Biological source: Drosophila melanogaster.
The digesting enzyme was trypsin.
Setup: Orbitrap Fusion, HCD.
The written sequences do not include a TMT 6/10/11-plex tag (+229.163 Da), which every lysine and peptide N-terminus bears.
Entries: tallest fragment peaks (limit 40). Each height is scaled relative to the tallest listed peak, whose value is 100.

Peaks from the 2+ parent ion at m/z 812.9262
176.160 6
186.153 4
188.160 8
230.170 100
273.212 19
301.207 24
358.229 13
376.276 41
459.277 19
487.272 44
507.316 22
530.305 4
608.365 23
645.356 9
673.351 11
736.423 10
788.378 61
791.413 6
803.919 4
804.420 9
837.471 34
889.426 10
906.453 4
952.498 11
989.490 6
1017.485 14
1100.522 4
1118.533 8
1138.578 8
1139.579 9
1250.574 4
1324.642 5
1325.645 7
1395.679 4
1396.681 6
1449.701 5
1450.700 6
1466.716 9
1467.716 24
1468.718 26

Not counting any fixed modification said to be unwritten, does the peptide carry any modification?
No, there is none to report.

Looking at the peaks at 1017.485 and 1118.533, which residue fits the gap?
The gap is 101.048, which matches threonine (T), residue mass 101.048.

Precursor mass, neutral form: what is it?
The calculation (m/z − 1.00728) × 2 returns 1623.838 Da.

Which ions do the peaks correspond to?
y1 +K 376.276, y2 +M 507.316, y3 +T 608.365, y4 +Q 736.423, y5 +T 837.471, y6 +D 952.498, y7 +W 1138.578, y9 +GE 1324.642, b1 +A 301.207, b2 +G 358.229, b3 +E 487.272, b4 +W 673.351, b5 +D 788.378, b6 +T 889.426, b7 +Q 1017.485, b8 +T 1118.533, b8-18 1100.522, a1 273.212, a3 459.277, a4 645.356, a7 989.490, prec-18^2 803.919, whole tag 230.170, y7 iso1 1139.579, y9 iso1 1325.645

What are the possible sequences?
1. AGEWDTQTMK	99%

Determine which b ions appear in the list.
b1, b2, b3, b4, b5, b6, b7 and b8.

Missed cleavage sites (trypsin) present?
Missed sites: 0.

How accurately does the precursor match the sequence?
Calculation gives m/z 812.9239, hence an error of +2.8 ppm.

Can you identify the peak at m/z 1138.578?
m/z 1138.578 = y7; the last 7 residues (WDTQTMK), charge 1+.